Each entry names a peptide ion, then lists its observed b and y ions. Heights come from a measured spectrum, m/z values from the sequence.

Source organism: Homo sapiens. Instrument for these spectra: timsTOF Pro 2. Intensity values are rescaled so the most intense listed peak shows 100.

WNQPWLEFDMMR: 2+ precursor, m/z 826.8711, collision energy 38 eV
301.130 32 b2
429.188 100 b3
437.200 42 y3
552.227 29 y4
699.295 35 y5
825.404 32 b6
828.338 31 y6
941.422 43 y7
954.447 31 b7
1127.501 18 y8
1224.554 28 y9
1352.613 5 y10

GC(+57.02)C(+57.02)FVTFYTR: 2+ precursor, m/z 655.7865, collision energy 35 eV
586.298 65 y4
687.346 86 y5
786.414 100 y6
933.483 93 y7
1093.514 45 y8

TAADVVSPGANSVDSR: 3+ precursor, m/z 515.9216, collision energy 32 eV
458.225 57 b5
495.236 74 y10^2
687.336 100 y14^2
741.378 94 b8
798.399 71 b9
902.433 60 y9
1187.601 81 y12

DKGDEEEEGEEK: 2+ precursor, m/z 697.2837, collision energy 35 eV
244.129 93 b2
276.155 100 y2
301.151 57 b3
405.198 49 y3
416.178 88 b4
462.219 70 y4
545.220 57 b5
591.262 61 y5
674.263 48 b6
720.305 83 y6
803.305 47 b7
849.347 46 y7
932.348 54 b8
978.390 64 y8
1093.417 35 y9
1118.412 58 b10
1150.438 48 y10
1247.455 20 b11

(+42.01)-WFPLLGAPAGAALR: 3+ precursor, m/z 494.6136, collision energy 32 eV
430.277 100 y4
655.389 48 y7
699.386 75 b5
783.447 30 y9
896.531 43 y10
1009.615 30 y11

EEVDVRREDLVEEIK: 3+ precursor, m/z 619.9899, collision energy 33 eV
260.197 41 y2
358.161 23 b3
389.239 38 y3
473.188 29 b4
564.768 77 b9^2
617.350 26 y5
621.310 43 b10^2
693.391 48 y11^2
730.435 28 y6
735.365 71 b12^2
799.886 100 b13^2
856.429 37 b14^2
864.960 15 y14^2

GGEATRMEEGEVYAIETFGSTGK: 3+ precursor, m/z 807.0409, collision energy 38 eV
305.182 5 y3
315.130 20 b4
392.214 53 y4
449.235 82 y5
481.206 41 b9^2
509.717 79 b10^2
572.279 31 b6
574.238 71 b11^2
587.293 38 y11^2
596.304 22 y6
623.772 100 b12^2
697.352 72 y7
703.319 41 b7
705.304 32 b13^2
740.822 47 b14^2
826.394 85 y8
832.362 39 b8
924.422 43 y17^2
939.478 76 y9
961.404 15 b9
1002.473 31 y18^2
1010.515 18 y10
1018.426 36 b10
1147.468 5 b11
1173.579 34 y11
1246.537 44 b12
1272.647 38 y12

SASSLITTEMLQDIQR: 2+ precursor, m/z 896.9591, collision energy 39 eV
303.178 100 y2
416.262 91 y3
446.225 46 b5
531.289 87 y4
559.309 39 b6
659.347 19 y5
660.356 65 b7
761.404 48 b8
772.431 58 y6
890.447 56 b9
903.472 55 y7
1021.487 9 b10
1032.514 9 y8
1133.562 60 y9
1134.571 46 b11
1234.610 45 y10
1262.630 62 b12
1347.694 47 y11
1377.657 11 b13
1460.778 8 y12

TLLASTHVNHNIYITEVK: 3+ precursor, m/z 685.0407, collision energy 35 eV
215.139 58 b2
328.223 97 b3
375.224 35 y3
469.259 68 b9^2
476.271 66 y4
587.340 100 b6
589.356 53 y5
594.810 97 b11^2
651.352 72 b12^2
724.399 38 b7
732.883 86 b13^2
733.891 51 y12^2
752.419 90 y6
784.415 62 y13^2
827.931 99 y14^2
839.949 41 b15^2
863.450 93 y15^2
865.503 75 y7
919.992 89 y16^2
937.510 10 b9
976.534 86 y17^2
979.546 57 y8
1074.569 58 b10
1116.605 19 y9
1230.648 46 y10
1329.716 36 y11